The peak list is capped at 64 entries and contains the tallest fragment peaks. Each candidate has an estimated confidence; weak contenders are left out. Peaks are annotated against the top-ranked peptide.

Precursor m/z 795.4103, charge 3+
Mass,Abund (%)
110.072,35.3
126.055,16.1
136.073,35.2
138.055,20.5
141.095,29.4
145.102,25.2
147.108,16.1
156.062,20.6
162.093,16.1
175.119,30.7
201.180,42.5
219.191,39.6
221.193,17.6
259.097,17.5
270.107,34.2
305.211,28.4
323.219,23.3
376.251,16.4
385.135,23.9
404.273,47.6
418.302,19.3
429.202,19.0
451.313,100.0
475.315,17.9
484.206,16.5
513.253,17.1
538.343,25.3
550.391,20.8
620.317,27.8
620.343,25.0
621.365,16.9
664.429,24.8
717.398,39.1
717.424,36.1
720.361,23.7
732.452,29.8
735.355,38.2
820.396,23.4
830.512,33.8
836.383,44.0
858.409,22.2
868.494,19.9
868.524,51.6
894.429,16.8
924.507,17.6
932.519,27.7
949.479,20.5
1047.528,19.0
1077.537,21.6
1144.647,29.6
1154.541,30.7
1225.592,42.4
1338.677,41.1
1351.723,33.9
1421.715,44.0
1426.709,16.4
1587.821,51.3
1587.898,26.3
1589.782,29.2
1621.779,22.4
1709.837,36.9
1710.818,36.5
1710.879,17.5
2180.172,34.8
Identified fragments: 175.119 y1+ +R, 620.317 y6+, 735.355 y7+ +N(deam), 836.383 y8+ +T, 949.479 y9+ +L, 1077.537 y10+ +Q, 475.315 b2+ +(itraq8)-VA, 717.424 b4+ +NQ, 830.512 b5+ +L, 1144.647 b8+ +QGE, 136.073 imm(Y)
Putative peptide: (itraq8)-VANQLQGEYQLTN(deam)GYGPAR
Certainty: almost certain
Modifications: an iTRAQ 8-plex tag on the N-terminus and deamidation on N13
Molecular formula: C97[13C]7H162N29[15N]O34
Precursor mass error: +0.7 ppm

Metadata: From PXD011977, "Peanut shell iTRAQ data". Material from Arachis hypogaea was analysed. Recorded for this sample: run type: fraction series; material: shell; extract: high-pH reversed-phase peptide fraction; itraq channels: mixed treatment conditions. The digest was prepared with trypsin. Instrument | TripleTOF 5600.